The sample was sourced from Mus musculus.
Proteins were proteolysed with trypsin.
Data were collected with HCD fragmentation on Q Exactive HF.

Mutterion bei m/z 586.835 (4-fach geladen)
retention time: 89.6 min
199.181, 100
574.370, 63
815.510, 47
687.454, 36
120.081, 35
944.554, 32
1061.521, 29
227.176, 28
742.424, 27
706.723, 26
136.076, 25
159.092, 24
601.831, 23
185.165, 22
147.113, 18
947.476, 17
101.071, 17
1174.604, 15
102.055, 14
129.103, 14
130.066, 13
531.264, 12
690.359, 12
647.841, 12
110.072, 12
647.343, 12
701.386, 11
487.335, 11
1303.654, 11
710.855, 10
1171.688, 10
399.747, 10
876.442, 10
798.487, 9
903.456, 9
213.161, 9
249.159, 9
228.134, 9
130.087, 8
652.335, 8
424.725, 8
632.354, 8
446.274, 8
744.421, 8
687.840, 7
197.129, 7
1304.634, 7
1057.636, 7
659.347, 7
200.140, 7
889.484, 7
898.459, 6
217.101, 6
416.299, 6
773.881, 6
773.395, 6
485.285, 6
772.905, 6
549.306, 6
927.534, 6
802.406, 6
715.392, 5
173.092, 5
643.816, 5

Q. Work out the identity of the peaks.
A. y1 +K (147.113) | y3 +IR (416.299) | y4 +A (487.335) | y5 +S (574.370) | y6 +L (687.454) | y7 +Q (815.510) | y8 +E (944.554) | y9 +L (1057.636) | y10 +N (1171.688) | y17+++ (706.723) | y18+++ +I (744.421) | b2 +II (227.176) | y1-H2O (129.103) | y1-NH3 (130.087) | y3-NH3++ (200.140) | y7-NH3 (798.487) | y7-NH3++ (399.747) | y8-NH3 (927.534) | a2 (199.181) | int NL (228.134) | immonium Q (101.071) | immonium E (102.055) | immonium Y (136.076) | immonium W (159.092)

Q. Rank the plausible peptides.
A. IIYIREQWANLEQLSAIRK
Assignment confidence: confident, 99%

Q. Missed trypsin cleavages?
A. Yes, 2: after R5 and R18.

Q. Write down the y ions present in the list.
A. y1, y3, y4, y5, y6, y7, y8, y9, y10, y17 and y18.